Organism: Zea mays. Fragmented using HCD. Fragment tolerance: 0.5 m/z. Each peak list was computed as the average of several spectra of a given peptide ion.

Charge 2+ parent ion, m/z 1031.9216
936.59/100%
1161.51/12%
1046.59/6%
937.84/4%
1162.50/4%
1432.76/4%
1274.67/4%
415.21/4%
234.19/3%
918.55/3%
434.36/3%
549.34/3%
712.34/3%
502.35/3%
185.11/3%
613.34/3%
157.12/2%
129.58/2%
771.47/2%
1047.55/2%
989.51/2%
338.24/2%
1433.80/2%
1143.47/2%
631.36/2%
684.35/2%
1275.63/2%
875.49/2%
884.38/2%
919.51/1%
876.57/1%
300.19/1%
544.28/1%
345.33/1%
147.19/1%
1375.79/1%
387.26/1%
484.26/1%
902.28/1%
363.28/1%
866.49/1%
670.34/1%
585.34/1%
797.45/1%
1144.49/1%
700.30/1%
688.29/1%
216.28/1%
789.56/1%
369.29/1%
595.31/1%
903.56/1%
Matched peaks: 147.19 -> y1 +K | 234.19 -> y2 +S | 363.28 -> y3 +E | 434.36 -> y4 +A | 549.34 -> y5 +D | 712.34 -> y6 +Y | 875.49 -> y7 +Y | 1161.51 -> y10 +N(deam)GN | 1274.67 -> y11 +L | 1432.76 -> y13 +GT | 185.11 -> b2 +SP | 502.35 -> b5 +SDD | 613.34 -> b6-H2O | 771.47 -> b8-H2O | 157.12 -> a2 | 1162.50 -> y10 13C | 1275.63 -> y11 13C | 1433.80 -> y13 13C
Candidate: SPSDDEGTLN(deam)GNYYDAESK 95%
Chemical formula: C85H123N21O39; Monoisotopic mass: 2061.8287 Da; Intensity explained: 27%; Bond coverage: 12 of 18; Order not shown by the fragments: S1-P2, S3-D5, G7-T8, N10-N12